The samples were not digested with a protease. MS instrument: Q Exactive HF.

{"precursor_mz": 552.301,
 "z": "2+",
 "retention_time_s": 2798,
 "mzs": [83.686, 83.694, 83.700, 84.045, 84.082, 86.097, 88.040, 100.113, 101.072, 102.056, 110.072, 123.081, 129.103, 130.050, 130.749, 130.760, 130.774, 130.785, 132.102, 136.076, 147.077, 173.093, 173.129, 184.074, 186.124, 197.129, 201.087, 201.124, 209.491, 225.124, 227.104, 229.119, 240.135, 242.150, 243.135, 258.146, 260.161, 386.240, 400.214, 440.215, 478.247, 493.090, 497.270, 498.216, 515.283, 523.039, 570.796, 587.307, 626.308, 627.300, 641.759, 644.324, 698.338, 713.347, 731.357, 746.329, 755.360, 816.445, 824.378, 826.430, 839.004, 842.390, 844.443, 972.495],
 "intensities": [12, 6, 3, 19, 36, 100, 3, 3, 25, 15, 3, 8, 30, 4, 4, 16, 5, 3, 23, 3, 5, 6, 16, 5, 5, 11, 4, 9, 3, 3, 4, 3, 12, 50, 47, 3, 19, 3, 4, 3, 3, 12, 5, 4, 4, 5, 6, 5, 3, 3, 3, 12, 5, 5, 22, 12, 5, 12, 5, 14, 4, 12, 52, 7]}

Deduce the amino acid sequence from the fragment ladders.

The precursor ion at m/z 552.301 carries charge 2+, so its neutral mass is 1102.587 Da.

b ions read from the N-terminal end; the starting point is a proton (1.007):
b2 258.146: +257.139 = a gap consistent with E + K, or R + T
b3 386.240: +128.094 = K
b4 515.283: +129.043 = E
b5 644.324: +129.041 = E
b6 731.357: +87.033 = S
b7 844.443: +113.086 = L/I
b8 972.495: +128.052 = Q
Subtracting water and the last b ion from MH+: 113.09 = L/I

Putting the steps together: <257.139>KEESLQL. This is not a full sequence. Mass does not tell L from I, so L stands for either.

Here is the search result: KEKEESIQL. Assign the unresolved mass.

KE accounts for the 257.139 gap (calc. 257.138).
The whole peptide comes to 1102.587 Da, against 1102.587 measured.

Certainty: near certain
Explained peaks:
y1+ 132.102
y2+ 260.161
b2+ 258.146
b3+ 386.240
b4+ 515.283
b5+ 644.324
b6+ 731.357
b7+ 844.443
b8+ 972.495
y2-H2O+ 242.150
y2-NH3+ 243.135
b2-H2O+ 240.135
b4-H2O+ 497.270
b5-H2O+ 626.308
b5-NH3+ 627.300
b6-H2O+ 713.347
b7-H2O+ 826.430
a7+ 816.445
SI-CO internal 173.129
SI internal 201.124
Imm-E-H2O 84.045
Imm-K-NH3 84.082
Imm-L/I 86.097
Imm-Q 101.072
Imm-E 102.056